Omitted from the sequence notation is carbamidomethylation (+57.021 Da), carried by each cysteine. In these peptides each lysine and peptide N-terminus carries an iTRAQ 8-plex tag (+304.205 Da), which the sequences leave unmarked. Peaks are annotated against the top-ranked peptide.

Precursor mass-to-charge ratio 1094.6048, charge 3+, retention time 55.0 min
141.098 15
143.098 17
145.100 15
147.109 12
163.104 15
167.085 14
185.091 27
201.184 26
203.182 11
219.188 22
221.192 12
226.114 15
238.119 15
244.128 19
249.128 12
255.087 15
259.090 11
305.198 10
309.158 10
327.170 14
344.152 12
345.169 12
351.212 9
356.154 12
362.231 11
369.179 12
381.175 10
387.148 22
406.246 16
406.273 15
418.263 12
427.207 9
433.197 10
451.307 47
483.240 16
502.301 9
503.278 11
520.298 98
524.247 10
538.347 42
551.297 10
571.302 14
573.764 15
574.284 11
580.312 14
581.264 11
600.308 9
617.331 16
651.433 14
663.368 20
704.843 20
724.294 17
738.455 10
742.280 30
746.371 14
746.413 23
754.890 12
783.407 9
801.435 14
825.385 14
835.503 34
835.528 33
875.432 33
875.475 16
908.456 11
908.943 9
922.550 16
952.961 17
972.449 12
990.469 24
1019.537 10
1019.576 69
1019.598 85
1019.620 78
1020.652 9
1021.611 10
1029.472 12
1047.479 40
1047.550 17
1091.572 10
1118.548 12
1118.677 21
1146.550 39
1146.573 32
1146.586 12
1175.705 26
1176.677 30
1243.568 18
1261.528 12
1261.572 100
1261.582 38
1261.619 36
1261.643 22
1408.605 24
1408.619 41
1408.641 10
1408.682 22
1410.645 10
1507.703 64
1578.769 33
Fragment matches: 538.347 y2, 651.433 y3, 738.455 y4, 835.528 y5, 418.263 y5(2+), 922.550 y6, 1019.598 y7, 1118.677 y8, 1175.705 y9, 520.298 b2, 746.413 b4, 875.432 b5, 990.469 b6, 1047.479 b7, 1146.550 b8, 1261.582 b9, 1408.641 b10, 1507.703 b11, 1578.769 b12, 502.301 b2-H2O, 503.278 b2-NH3, 972.449 b6-H2O, 1029.472 b7-H2O, 1243.568 b9-H2O, 244.128 int(AAT), 387.148 int(DGVD)
Matches:
1. TNPEEDGVDFVAATTAALGVPSPSLSK (near certain)
PTMs: only the fixed ones | Matched intensity: 35% | Backbone bonds with an ion: 18 of 26 | Taxon: Arachis hypogaea | Neutral mass: 3280.793 Da | Order not shown by the fragments: T1-N2, P3-E4, A13-L18, S26-K27

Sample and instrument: The specimen is from Arachis hypogaea. Experimental condition: run type: fraction series; material: shell; extract: high-pH reversed-phase peptide fraction; itraq channels: mixed treatment conditions. Protease used: trypsin. Instrument used: TripleTOF 5600.